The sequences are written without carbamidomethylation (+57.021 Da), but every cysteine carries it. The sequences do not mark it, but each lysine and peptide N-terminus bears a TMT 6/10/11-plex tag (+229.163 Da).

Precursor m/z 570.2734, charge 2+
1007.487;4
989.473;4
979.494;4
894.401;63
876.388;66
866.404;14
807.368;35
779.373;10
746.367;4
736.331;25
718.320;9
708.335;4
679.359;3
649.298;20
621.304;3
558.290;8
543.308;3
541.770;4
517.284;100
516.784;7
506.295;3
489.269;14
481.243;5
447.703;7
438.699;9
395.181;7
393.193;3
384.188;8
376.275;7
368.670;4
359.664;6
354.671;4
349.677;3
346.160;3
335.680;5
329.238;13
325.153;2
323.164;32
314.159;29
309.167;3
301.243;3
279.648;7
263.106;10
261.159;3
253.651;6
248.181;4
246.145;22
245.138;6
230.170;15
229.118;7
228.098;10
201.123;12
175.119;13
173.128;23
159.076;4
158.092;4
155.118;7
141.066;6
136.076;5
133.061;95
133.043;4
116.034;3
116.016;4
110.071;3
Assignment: VCCSASIN
Certainty: 0.99
Calculated mass: 1138.5314 Da; Bonds covered: 7 of 7; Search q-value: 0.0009; Precursor neutral mass: 1138.532 Da; Peptide ends: one end was not made by the enzyme
Explained peaks: 133.06 y1 | 876.39 b6-H2O | 894.40 b6 | 807.37 b5 | 736.33 b4 | 173.13 int SI-CO | 246.15 y2 | 649.30 b3 | 230.17 tag ion | 866.40 a6 | 489.27 b2 | 329.24 b1 | 201.12 int SI | 779.37 a5 | 718.32 b4-H2O | 229.12 y2-NH3 | 141.07 int SA-H2O | 708.34 a4 | 989.47 b7-H2O | 1007.49 b7 | 159.08 int SA | 979.49 a7 | 133.04 immonium C(cam) | 621.30 a3 | 301.24 a1 | 116.03 y1-NH3

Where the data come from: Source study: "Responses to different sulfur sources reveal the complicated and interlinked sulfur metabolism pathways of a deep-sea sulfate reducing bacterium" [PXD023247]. The sample was taken from Oceanidesulfovibrio marinus. Conditions of this sample: run type: fraction series; strain: CS1; material: cells. Digestion enzyme: trypsin. Fragmentation: HCD; instrument: Q Exactive Plus.